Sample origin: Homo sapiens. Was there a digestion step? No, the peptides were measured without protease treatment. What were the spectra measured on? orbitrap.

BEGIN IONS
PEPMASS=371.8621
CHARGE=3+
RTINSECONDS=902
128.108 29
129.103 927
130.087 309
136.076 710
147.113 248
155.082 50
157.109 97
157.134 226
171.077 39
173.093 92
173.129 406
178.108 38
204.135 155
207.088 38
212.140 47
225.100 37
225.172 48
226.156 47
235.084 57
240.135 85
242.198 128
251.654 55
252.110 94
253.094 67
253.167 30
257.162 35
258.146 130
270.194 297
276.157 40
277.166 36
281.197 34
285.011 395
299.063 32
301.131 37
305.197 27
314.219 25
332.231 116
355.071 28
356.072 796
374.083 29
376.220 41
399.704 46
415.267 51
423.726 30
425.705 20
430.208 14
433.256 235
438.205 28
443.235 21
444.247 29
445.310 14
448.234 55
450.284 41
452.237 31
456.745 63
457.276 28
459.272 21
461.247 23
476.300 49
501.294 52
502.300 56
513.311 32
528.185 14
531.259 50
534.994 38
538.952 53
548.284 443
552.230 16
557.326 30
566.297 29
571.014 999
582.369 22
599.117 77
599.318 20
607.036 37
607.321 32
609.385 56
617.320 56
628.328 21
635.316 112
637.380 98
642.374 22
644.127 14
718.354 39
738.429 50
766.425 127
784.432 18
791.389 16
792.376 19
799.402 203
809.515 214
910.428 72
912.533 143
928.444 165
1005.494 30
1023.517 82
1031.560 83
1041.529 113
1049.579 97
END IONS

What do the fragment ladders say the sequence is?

For precursor m/z 371.8621 and charge 3+: neutral mass 1112.564 Da.

y ions read from the C-terminal end; the starting point is water plus a proton (19.018):
y1 147.113: +128.095 = K
y2 204.135: +57.022 = G
y3 332.231: +128.096 = K
y5 566.297: +234.066 = possibly C + M, or M(+15.99) + S
The gap from the last y ion to the whole peptide (MH+) is 547.27, which corresponds to residues left unassigned

b-ion ladder, read starting at the N-terminus, from a single proton (1.007):
b2 270.194: +269.187 = possibly L/I + R
b3 433.256: +163.062 = Y
b4 548.284: +115.028 = D
b5 635.316: +87.032 = S

Given the precursor mass, the b ion at 635.316 and the y ion at 332.231 break bonds that are 147.03 apart: M(+15.99)

The steps fix [gap 269.187]YDSM[+15.9949]KGK, where a mass stands for residues that they leave open.

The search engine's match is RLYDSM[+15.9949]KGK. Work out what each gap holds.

269.187: RL, 269.185 by calculation
The whole peptide comes to 1112.565 Da, against 1112.564 measured.

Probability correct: 99%
Identified fragments: 147.113 -> y1 | 204.135 -> y2 | 332.231 -> y3 | 240.135 -> y4^2 | 566.297 -> y5 | 270.194 -> b2 | 433.256 -> b3 | 548.284 -> b4 | 635.316 -> b5 | 129.103 -> y1-H2O | 130.087 -> y1-NH3 | 314.219 -> y3-H2O | 415.267 -> y4-CH4SO | 502.300 -> y5-CH4SO | 253.167 -> b2-NH3 | 531.259 -> b4-NH3 | 718.354 -> b6-CH4SO | 242.198 -> a2 | 607.321 -> a5 | 136.076 -> Imm-Y